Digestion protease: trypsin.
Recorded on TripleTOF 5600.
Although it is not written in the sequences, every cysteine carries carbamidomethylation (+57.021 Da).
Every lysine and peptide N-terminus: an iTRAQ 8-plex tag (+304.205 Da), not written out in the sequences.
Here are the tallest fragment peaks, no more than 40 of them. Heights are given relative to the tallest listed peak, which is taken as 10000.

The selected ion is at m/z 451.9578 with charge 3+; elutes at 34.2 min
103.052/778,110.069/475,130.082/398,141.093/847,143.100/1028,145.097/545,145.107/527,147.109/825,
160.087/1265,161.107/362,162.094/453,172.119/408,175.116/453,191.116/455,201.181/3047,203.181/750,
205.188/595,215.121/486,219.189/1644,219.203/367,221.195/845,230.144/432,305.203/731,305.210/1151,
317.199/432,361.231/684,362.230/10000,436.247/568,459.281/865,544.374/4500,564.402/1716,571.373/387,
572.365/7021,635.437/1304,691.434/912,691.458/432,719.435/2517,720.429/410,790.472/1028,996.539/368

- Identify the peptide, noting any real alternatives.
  {"GPIFALK": "very likely"}

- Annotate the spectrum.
  m/z 564.40: y2 +LK
m/z 635.44: y3 +A
m/z 362.23: b1 +G
m/z 459.28: b2 +P
m/z 572.37: b3 +I
m/z 719.44: b4 +F
m/z 790.47: b5 +A
m/z 544.37: a3
m/z 305.21: tag ion

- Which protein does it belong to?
  F-box-like/WD repeat-containing protein TBL1X (Tbl1x, Q9QXE7), residues 280 to 286; number of other genes with the same peptide: 1.

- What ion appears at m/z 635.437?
  What appears at m/z 635.437 is y3, namely the last 3 residues (ALK), charge 1+.

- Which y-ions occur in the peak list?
  y2 and y3.

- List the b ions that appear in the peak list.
  b1, b2, b3, b4 and b5.